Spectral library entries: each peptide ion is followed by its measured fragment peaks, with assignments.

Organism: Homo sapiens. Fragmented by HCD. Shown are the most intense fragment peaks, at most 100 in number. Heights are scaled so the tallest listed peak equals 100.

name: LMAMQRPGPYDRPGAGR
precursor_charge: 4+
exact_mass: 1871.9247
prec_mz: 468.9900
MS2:
129.102 / 29%
130.086 / 7%
136.075 / 14% <imm(Y)>
143.081 / 3%
143.117 / 3%
145.096 / 4%
147.112 / 11%
158.092 / 2% <y1-NH3>
159.114 / 2%
169.133 / 36%
173.092 / 4%
173.128 / 2%
175.090 / 3%
175.118 / 17% <y1>
183.148 / 9%
185.164 / 3%
187.143 / 3%
197.128 / 7%
201.123 / 2%
204.079 / 3%
211.143 / 6%
215.138 / 5%
217.136 / 16% <a2>
219.150 / 2%
234.144 / 4%
242.149 / 10%
245.130 / 5% <b2>
247.144 / 2%
291.155 / 4%
292.164 / 4%
303.156 / 2%
307.178 / 11% <y6 2+>
345.699 / 5%
355.232 / 7%
359.695 / 2%
360.198 / 2% <y4>
379.172 / 2%
409.714 / 5%
410.230 / 2%
410.725 / 5%
418.215 / 4%
418.719 / 30%
419.234 / 14%
434.216 / 2% <b8-H2O 2+>
444.279 / 5%
447.252 / 5%
450.234 / 3%
457.251 / 7% <y5>
458.235 / 3%
459.237 / 3%
459.710 / 2%
476.245 / 5% <y13 3+>
477.230 / 2%
481.735 / 2%
484.256 / 2%
487.241 / 2% <int(AMQR)>
491.258 / 3%
492.257 / 6%
519.926 / 11% <y14 3+>
537.932 / 2%
538.262 / 4%
543.605 / 100% <y15 3+>
563.273 / 3% <y11-NH3 2+>
570.294 / 3%
571.786 / 13% <y11 2+>
574.286 / 4%
575.319 / 2%
581.299 / 6%
586.333 / 7%
586.775 / 3%
587.284 / 31% <y16 3+>
602.331 / 12%
605.300 / 2%
617.282 / 4%
620.275 / 2%
625.290 / 12%
626.294 / 22%
635.295 / 8%
641.320 / 2% <y12-NH3 2+>
643.351 / 3%
645.850 / 4%
646.352 / 5%
654.320 / 6%
655.325 / 7%
666.347 / 2%
674.340 / 3%
689.384 / 2%
691.369 / 3%
695.352 / 2%
705.349 / 3% <y13-NH3 2+>
709.359 / 2%
718.385 / 4%
737.354 / 4%
738.370 / 6%
739.377 / 16%
749.394 / 2%
757.328 / 2%
817.453 / 2%
836.433 / 6%
1016.460 / 3%
Assignment confidence: 90%

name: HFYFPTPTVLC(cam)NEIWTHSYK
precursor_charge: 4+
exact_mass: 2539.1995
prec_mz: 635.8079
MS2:
110.071 / 53% <imm(H)>
120.080 / 42% <imm(F)>
125.107 / 3%
129.102 / 10% <y1-H2O>
130.065 / 4%
130.086 / 6% <y1-NH3>
131.118 / 5%
133.042 / 13% <imm(C(cam))>
136.075 / 8% <imm(Y)>
138.065 / 3%
147.112 / 10% <y1>
153.102 / 11%
159.091 / 21% <imm(W)>
171.112 / 24%
173.128 / 8% <int(TV-CO)>
175.118 / 3%
181.096 / 24%
183.112 / 3% <int(TV-H2O)>
185.164 / 4% <int(VL-CO)>
199.107 / 22% <y3 2+>
200.138 / 2%
201.122 / 5% <int(TV)>
212.117 / 2%
213.158 / 3% <int(VL)>
225.098 / 6% <int(HS)>
226.081 / 3% <int(NE-H2O)>
239.112 / 3% <int(TH)>
244.091 / 6% <int(NE)>
252.168 / 3%
257.139 / 16% <a2>
274.121 / 6% <int(LC(cam))>
275.080 / 6% <int(C(cam)N)>
280.165 / 17% <int(PTV-H2O)>
283.143 / 5% <int(FY-CO)>
285.133 / 46% <b2>
298.175 / 19% <int(PTV)>
310.175 / 8% <y2>
311.137 / 6% <int(FY)>
314.205 / 2% <int(TVL)>
326.145 / 2% <int(THS)>
374.183 / 34%
383.263 / 5%
388.162 / 4% <int(LC(cam)N)>
397.209 / 15% <y3>
398.205 / 3%
404.122 / 8% <int(C(cam)NE)>
411.258 / 6% <int(PTVL)>
422.708 / 5%
425.191 / 3% <int(WTH)>
430.186 / 28% <b3-H2O>
436.706 / 3% <b7-H2O 2+>
448.196 / 40% <b3>
458.204 / 2% <int(FYF)>
471.197 / 3%
478.223 / 4%
487.230 / 6% <b8-H2O 2+>
512.224 / 4% <int(WTHS)>
514.751 / 4%
516.255 / 5% <y4-H2O>
517.199 / 5%
522.765 / 3%
527.756 / 4%
534.265 / 18% <y4>
536.764 / 10% <b9-H2O 2+>
567.270 / 20% <a4>
571.287 / 3% <int(PTVLC(cam))>
583.618 / 3%
593.305 / 5% <b10-H2O 2+>
595.264 / 100% <b4>
617.301 / 4% <y5-H2O>
627.817 / 3%
657.276 / 3%
669.300 / 8% <y10 2+>
685.332 / 3% <int(PTVLC(cam)N)>
717.321 / 2% <y11-NH3 2+>
725.841 / 12% <y11 2+>
749.336 / 3%
775.362 / 13%
775.875 / 4%
793.364 / 8% <b6>
803.387 / 4% <y6-H2O>
814.371 / 6%
821.390 / 45% <y6>
825.899 / 4% <y13 2+>
830.893 / 4%
865.412 / 2% <y14-H2O 2+>
865.916 / 3% <y14-NH3 2+>
874.425 / 12% <y14 2+>
934.474 / 15% <y7>
973.453 / 3% <b8-H2O>
1063.519 / 7% <y8>
1064.508 / 2%
1072.516 / 3%
1141.527 / 2%
1160.533 / 3% <y9-NH3>
1177.560 / 11% <y9>
1320.568 / 3% <y10-NH3>
1337.586 / 15% <y10>
1450.669 / 9% <y11>
1550.744 / 2%
Assignment confidence: 99%

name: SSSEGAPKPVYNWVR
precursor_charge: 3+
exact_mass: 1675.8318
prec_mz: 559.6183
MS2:
110.072 / 16%
120.081 / 10%
126.055 / 3%
127.087 / 2%
129.066 / 15%
129.102 / 41%
136.076 / 5% <imm(Y)>
141.103 / 3%
147.076 / 18% <a2>
154.050 / 3%
157.061 / 8% <b2-H2O>
159.092 / 1% <imm(W)>
166.061 / 1%
169.134 / 6%
171.076 / 6%
175.071 / 13% <b2>
175.119 / 9% <y1>
183.113 / 1%
189.087 / 7%
195.088 / 1%
197.129 / 4%
199.072 / 9%
201.123 / 23%
216.098 / 1%
217.082 / 12%
226.082 / 8%
226.155 / 67%
229.118 / 8%
234.124 / 1%
238.082 / 4%
239.114 / 5%
244.093 / 7% <b3-H2O>
249.123 / 1%
251.150 / 11%
256.093 / 9% <int(SEG-H2O)>
274.103 / 14% <int(SEG)>
274.187 / 5% <y2>
288.203 / 10%
297.191 / 2% <int(APK)>
299.136 / 1%
303.214 / 2%
317.145 / 2%
327.129 / 3%
345.141 / 4% <int(SEGA)>
346.708 / 7%
353.219 / 3%
355.123 / 1%
361.198 / 2%
416.298 / 17%
417.245 / 3%
422.279 / 3% <int(PKPV)>
460.266 / 7% <y3>
467.252 / 8% <y7 2+>
479.261 / 1%
511.176 / 1%
527.333 / 1%
531.303 / 1% <y8 2+>
545.344 / 7%
564.315 / 3%
574.308 / 13% <y4>
579.827 / 8% <y9 2+>
580.326 / 8% <y9 2+ iso1>
594.241 / 3%
594.735 / 2%
601.793 / 4%
603.245 / 2%
615.844 / 3%
619.317 / 3%
637.331 / 2%
643.854 / 14% <y11 2+>
659.309 / 1%
677.298 / 4%
692.410 / 7%
695.303 / 1%
699.372 / 3% <y12-H2O 2+>
708.380 / 1% <y12 2+>
709.378 / 2%
736.408 / 1%
737.372 / 21% <y5>
740.248 / 1%
751.887 / 8% <y13 2+>
752.393 / 9% <y13 2+ iso1>
773.840 / 3%
793.417 / 2%
807.433 / 4%
808.387 / 1%
811.286 / 2%
829.892 / 3%
836.439 / 7% <y6>
880.412 / 1%
906.502 / 1%
916.473 / 4% <y7-NH3>
933.494 / 100% <y7>
936.485 / 7%
937.452 / 1%
1061.585 / 3% <y8>
1062.595 / 4% <y8 iso1>
1065.528 / 4%
1068.425 / 3%
1158.647 / 11% <y9>
Assignment confidence: 99%

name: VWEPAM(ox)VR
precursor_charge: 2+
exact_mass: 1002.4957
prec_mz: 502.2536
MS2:
110.071 / 1%
120.081 / 2%
127.086 / 38%
129.102 / 5%
130.065 / 6%
130.086 / 2%
132.081 / 8%
136.075 / 2%
141.102 / 2% <int(PA-CO)>
147.112 / 2%
159.091 / 8% <imm(W)>
167.055 / 2%
169.096 / 3% <int(PA)>
170.060 / 4%
175.118 / 9% <y1>
187.072 / 1%
187.086 / 21%
187.143 / 3%
199.070 / 1%
199.179 / 2%
201.123 / 2%
213.137 / 2%
215.138 / 2%
216.101 / 4%
241.133 / 3%
252.133 / 1%
258.159 / 38% <a2>
263.159 / 1% <y5-CH4SO 2+>
271.175 / 2%
274.186 / 3% <y2>
281.050 / 1%
286.154 / 45% <b2>
288.133 / 4% <int(WE-CO)>
295.159 / 9% <y5 2+>
298.138 / 3% <int(EPA)>
299.060 / 10%
299.101 / 8%
316.128 / 9% <int(WE)>
318.675 / 2%
344.975 / 2%
415.037 / 3%
415.195 / 5% <b3>
421.220 / 1% <y3>
428.260 / 2% <y4-CH4SO>
435.199 / 2%
444.203 / 3% <y7-NH3 2+>
458.304 / 2%
466.245 / 3%
484.316 / 1%
492.255 / 3% <y4>
498.294 / 3%
508.283 / 2%
525.313 / 65% <y5-CH4SO>
572.283 / 2% <y5-NH3>
589.310 / 100% <y5>
627.331 / 2%
636.343 / 6%
654.354 / 40% <y6-CH4SO>
700.341 / 7% <y6-H2O>
705.390 / 2%
718.352 / 57% <y6>
751.382 / 1%
834.437 / 2%
840.433 / 6% <y7-CH4SO>
841.424 / 3%
904.433 / 7% <y7>
Assignment confidence: 99%

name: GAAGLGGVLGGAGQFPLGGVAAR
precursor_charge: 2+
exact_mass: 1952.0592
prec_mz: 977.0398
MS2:
173.092 / 30%
175.119 / 9% <y1>
219.517 / 5%
245.900 / 5%
246.156 / 7% <y2>
257.125 / 14% <b4>
276.134 / 5% <int(QF)>
299.172 / 7% <int(AGLG)>
311.169 / 7%
317.190 / 10% <y3>
320.160 / 6%
325.187 / 10% <int(PLGG)>
328.195 / 5%
342.213 / 27%
356.231 / 7%
367.787 / 6%
395.263 / 5%
424.252 / 7% <int(PLGGV)>
439.492 / 6%
481.273 / 8%
530.303 / 22% <y6>
538.312 / 8%
552.582 / 5%
555.321 / 26% <a8>
565.307 / 26% <b8-H2O>
583.321 / 11% <b8>
589.298 / 40%
630.359 / 7%
650.401 / 6%
678.382 / 21% <b9-H2O>
740.440 / 61% <y8>
886.482 / 6%
887.501 / 32% <y9>
972.595 / 6%
1072.589 / 47% <y11>
1078.572 / 8%
1143.624 / 8% <y12>
1144.615 / 8%
1200.663 / 14% <y13>
1201.636 / 19%
1257.667 / 100% <y14>
1370.742 / 50% <y15>
1371.746 / 60% <y15 iso1>
1526.808 / 10%
1583.825 / 22%
1585.870 / 12%
Assignment confidence: 99%